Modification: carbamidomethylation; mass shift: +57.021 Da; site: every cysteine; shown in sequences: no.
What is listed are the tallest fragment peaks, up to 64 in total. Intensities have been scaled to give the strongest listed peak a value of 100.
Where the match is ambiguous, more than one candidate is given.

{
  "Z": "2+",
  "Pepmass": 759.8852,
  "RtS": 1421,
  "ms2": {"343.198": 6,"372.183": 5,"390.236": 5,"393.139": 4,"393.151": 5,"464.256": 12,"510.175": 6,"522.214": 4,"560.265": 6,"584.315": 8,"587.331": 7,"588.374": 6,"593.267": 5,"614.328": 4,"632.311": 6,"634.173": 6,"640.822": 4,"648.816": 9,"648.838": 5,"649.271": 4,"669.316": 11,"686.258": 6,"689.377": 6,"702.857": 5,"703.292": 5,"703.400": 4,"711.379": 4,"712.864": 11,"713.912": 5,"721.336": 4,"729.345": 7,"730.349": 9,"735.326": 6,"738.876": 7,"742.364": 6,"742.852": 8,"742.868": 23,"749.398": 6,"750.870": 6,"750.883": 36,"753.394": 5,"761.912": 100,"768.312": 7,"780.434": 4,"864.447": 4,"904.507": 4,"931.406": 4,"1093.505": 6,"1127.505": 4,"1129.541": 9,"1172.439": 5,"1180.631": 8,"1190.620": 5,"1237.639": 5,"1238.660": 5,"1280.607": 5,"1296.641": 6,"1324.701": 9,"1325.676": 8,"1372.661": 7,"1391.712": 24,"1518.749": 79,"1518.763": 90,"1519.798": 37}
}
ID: GHSGSNYIDVVDKK
Match confidence: probable, 90%
Calculated monoisotopic mass: 1517.7474 Da; Precursor error: +5.5 ppm; Share of listed intensity explained: 23%; Cleavages seen: 8 of 13; From protein: Uncharacterized protein (D1632_15610, A0A3M7L888); Taxon: Chryseobacterium nematophagum; Observed mass: 1517.756 Da; Residues whose order the peaks leave open: G1-H2, S5-Y7, D12-K13
Peak identities: 390.236 y_3; 522.214 b_6-H2O; 588.374 y_5; 686.258 b_7-NH3; 703.292 b_7; 703.400 y_6; 750.870 prec-H2O++; 931.406 b_9; 1129.541 b_11; 1180.631 y_10; 1237.639 y_11; 1324.701 y_12; 1372.661 b_13; 1518.763 prec

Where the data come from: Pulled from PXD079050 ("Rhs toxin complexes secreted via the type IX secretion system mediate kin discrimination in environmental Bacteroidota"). Taxonomy: Chryseobacterium nematophagum. Experimental condition: material: culture supernatant (secreted proteins); genotype: wild type; time: overnight culture; extract: TCA precipitation. Protease: trypsin. The spectra were recorded on timsTOF HT.